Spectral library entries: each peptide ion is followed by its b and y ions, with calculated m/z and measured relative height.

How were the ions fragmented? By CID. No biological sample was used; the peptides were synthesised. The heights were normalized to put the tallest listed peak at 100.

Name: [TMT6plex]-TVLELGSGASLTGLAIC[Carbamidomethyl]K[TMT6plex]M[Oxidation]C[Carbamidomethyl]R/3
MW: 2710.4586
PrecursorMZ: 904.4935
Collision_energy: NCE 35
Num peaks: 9
543.370 33 b3
672.413 100 b4
785.497 67 b5
842.518 33 b6
935.481 33 y15²⁺
963.992 67 y16²⁺
1020.534 67 y17²⁺
1085.055 67 y18²⁺
1141.597 67 y19²⁺

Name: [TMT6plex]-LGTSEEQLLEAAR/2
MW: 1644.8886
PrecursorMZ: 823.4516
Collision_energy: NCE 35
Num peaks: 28
246.156 2 y2
317.193 47 y3
343.254 45 b1
400.276 8 b2
400.735 3 y7²⁺
446.236 10 y4
501.323 20 b3
529.777 4 y9²⁺
559.320 25 y5
573.293 1 y10²⁺
588.355 19 b4
623.817 6 y11²⁺
652.328 2 y12²⁺
672.404 24 y6
717.398 66 b5
800.462 82 y7
846.441 47 b6
929.505 52 y8
974.499 80 b7
1058.548 18 y9
1087.583 65 b8
1145.580 33 y10
1200.667 47 b9
1246.627 32 y11
1303.649 100 y12
1329.710 56 b10
1400.747 12 b11
1471.784 23 b12

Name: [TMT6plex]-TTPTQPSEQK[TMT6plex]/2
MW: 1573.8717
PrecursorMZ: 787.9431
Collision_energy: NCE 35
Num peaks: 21
331.218 15 b1
376.276 13 y1
432.266 39 b2
473.264 1 y6²⁺
504.334 25 y2
529.318 1 b3
572.314 3 y8²⁺
622.838 9 y9²⁺
630.366 11 b4
633.377 7 y3
720.409 7 y4
758.425 62 b5
817.462 100 y5
855.477 2 b6
942.509 5 b7
945.520 7 y6
1046.568 6 y7
1071.552 23 b8
1143.621 97 y8
1199.611 11 b9
1244.668 23 y9

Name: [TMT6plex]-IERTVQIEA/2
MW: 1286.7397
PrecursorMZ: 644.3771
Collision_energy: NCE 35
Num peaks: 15
343.254 4 b1
365.226 2 b4²⁺
414.761 2 b5²⁺
472.297 6 b2
473.254 2 y8²⁺
478.790 22 b6²⁺
535.332 24 b7²⁺
599.853 100 b8²⁺
628.398 2 b3
729.446 1 b4
816.457 6 y7
828.514 4 b5
945.500 6 y8
956.573 9 b6
1069.657 4 b7